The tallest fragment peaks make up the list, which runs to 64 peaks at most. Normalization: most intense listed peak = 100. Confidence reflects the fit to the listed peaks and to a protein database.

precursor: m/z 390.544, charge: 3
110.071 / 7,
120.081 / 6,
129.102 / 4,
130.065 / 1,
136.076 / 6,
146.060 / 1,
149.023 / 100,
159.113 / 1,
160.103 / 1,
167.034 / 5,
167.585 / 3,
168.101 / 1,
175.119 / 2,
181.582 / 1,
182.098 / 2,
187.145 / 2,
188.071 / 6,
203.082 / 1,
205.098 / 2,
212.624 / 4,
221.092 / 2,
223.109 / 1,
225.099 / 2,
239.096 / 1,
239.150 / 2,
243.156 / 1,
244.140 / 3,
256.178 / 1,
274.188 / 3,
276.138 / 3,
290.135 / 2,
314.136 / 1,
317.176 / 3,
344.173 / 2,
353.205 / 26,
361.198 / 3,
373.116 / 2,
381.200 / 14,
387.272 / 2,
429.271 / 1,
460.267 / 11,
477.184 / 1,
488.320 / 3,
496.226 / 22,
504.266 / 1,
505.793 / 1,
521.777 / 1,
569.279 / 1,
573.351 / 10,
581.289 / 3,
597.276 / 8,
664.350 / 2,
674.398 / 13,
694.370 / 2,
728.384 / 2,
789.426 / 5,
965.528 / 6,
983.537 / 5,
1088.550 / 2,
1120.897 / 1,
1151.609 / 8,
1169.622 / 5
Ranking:
- RSHDTLVRW: confident, 99%
Modified residues: none; Elemental formula: C51H80N18O14; Monoisotopic mass: 1168.6101 Da; Backbone bonds with an ion: 7 of 8; Precursor neutral mass: 1168.610 Da; Order not fixed by the main ion series: R1-S2
Peak identities:
| m/z | ion |
|---|---|
| 110.07 | imm(H) |
| 182.10 | b3-H2O++ |
| 205.10 | y1 |
| 244.14 | b2 |
| 290.14 | b5-H2O++ |
| 344.17 | y2-NH3 |
| 353.21 | a3 |
| 361.20 | y2 |
| 381.20 | b3 |
| 460.27 | y3 |
| 496.23 | b4 |
| 569.28 | a5 |
| 573.35 | y4 |
| 597.28 | b5 |
| 674.40 | y5 |
| 789.43 | y6 |
| 965.53 | b8 |
| 1169.62 | precursor |

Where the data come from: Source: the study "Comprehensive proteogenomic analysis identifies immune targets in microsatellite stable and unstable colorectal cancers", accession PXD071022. Taxonomy: Homo sapiens. Recorded for this sample: material: primary tumor tissue (colon); clinical group: colorectal adenocarcinoma; extract: HLA class I peptides (W6/32 immunoprecipitation). Enzyme field: none; sample not digested. Data acquired on Orbitrap Ascend.